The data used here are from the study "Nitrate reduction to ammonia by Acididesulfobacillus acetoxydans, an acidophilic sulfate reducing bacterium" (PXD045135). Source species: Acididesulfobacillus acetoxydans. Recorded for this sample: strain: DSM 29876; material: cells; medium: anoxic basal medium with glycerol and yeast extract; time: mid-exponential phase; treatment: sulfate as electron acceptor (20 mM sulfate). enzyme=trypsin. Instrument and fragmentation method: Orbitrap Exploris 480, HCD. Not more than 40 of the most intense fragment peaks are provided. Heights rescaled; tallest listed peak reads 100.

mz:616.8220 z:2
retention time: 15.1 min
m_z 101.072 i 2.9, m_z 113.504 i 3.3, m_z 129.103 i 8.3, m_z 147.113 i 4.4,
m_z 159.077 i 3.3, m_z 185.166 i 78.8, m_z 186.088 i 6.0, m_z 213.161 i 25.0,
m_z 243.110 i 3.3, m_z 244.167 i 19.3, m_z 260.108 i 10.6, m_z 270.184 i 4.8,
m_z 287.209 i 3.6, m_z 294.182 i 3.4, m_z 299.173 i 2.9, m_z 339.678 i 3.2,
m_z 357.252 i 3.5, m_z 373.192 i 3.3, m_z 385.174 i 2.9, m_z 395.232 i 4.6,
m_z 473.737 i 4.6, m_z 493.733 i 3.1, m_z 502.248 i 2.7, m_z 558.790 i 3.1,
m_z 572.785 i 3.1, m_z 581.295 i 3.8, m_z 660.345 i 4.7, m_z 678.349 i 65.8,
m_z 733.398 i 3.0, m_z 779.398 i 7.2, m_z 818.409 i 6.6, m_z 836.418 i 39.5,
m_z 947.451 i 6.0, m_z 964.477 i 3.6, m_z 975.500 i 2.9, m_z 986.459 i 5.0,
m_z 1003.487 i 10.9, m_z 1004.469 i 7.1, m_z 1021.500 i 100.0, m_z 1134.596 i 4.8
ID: SAVNQMSGTLPK
Probability correct: 90%
Modified residues: none
Chemical formula: C51H89N15O18S
Mass error: +5.2 ppm
Matched intensity: 10%
Backbone bonds with an ion: 6 of 11
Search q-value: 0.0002
Source protein: Acriflavin resistance protein (DEACI_0233, A0A8S0XUN3)
Location: 110-121
Organism: Acididesulfobacillus acetoxydans
Order taken from the database: S1-A2, N4-Q5, M6-T9
What each peak is: 244.167 y2, 129.103 y1-H2O, 147.113 y1, 357.252 y3, 159.077 b2, 733.398 y7, 101.072 imm Q, 975.500 y9
Probable co-eluting peptide: VIGQGTPGETFK [z=2] - 213.161 b2, 270.184 b3, 294.182 y2, 395.232 y3, 581.295 y5, 678.349 y6, 779.398 y7, 836.418 y8, 964.477 y9, 1021.500 y10